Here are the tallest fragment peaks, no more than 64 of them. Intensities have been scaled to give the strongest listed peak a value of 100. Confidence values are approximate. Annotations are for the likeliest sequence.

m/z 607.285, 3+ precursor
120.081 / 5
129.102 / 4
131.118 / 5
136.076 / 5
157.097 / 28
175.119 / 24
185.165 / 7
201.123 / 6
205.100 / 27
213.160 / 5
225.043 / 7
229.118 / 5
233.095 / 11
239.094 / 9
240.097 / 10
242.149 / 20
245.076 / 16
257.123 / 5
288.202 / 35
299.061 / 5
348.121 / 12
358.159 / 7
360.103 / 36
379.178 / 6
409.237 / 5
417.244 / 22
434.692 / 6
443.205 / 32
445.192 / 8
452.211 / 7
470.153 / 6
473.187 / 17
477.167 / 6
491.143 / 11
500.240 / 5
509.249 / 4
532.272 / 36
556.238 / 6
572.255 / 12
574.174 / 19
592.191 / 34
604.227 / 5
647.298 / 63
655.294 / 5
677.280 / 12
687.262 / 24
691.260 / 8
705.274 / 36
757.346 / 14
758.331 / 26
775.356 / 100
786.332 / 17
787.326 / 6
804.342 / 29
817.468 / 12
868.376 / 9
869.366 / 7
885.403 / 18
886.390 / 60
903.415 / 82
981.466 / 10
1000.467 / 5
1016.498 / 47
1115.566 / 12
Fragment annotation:
775.356 → y6
903.415 → y7
647.298 → y5
886.390 → y7-NH3
1016.498 → y8
532.272 → y4
360.103 → int DED
705.274 → b6
288.202 → y2
592.191 → b5
443.205 → y7-H2O²⁺
804.342 → b7
205.100 → a2
758.331 → y6-NH3
175.119 → y1
687.262 → b6-H2O
417.244 → y3
242.149 → int IQ
574.174 → b5-H2O
885.403 → y7-H2O
786.332 → b7-H2O
473.187 → int DEDI
245.076 → int DE
757.346 → y6-H2O
1115.566 → y9
348.121 → b3
677.280 → a6
233.095 → b2
491.143 → int MDED
185.165 → int IV-CO
358.159 → int EDI
452.211 → y7²⁺
201.123 → int DI-CO
379.178 → y6-H2O²⁺
477.167 → b4
213.160 → int IV
229.118 → int DI
500.240 → y8-NH3²⁺
257.123 → int QQ
Best candidate: TMDEDIVIQQDDEIR (confidence 99%)
Mods: none
Elemental formula: C74H122N20O31S
Calculated mass: 1818.8306 Da
Protein match: DNA-directed RNA polymerase II subunit RPB7 (POLR2G, P62487)
Residues: 130-144
Species: Homo sapiens
Precursor neutral mass: 1818.833 Da
Residues whose order the peaks leave open: T1-M2

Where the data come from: Organism(s): Homo sapiens. The proteins were cleaved with trypsin. MS2 fragmentation method: HCD.